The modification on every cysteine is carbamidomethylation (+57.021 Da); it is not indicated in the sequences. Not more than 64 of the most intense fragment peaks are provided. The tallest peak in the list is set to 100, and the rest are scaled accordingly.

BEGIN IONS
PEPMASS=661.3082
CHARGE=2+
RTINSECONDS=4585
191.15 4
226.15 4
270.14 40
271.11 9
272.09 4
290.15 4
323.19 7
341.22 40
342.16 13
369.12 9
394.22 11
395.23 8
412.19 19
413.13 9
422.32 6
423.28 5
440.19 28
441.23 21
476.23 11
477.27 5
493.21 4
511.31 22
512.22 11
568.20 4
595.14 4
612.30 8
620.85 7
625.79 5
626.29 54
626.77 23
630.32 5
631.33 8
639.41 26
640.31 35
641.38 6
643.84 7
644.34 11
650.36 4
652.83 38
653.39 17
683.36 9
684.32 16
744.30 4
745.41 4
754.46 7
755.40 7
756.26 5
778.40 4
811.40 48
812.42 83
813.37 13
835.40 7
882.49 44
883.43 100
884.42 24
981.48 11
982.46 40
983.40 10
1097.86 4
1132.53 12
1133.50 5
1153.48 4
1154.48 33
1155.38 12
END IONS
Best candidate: no peptide assigned
Precursor neutral mass: 1320.602 Da

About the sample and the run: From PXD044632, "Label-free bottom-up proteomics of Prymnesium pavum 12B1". Organism of origin: Prymnesium parvum. Digestion enzyme: trypsin. Acquisition: CID on Orbitrap Fusion. Fragment m/z values are accurate only to about 0.5.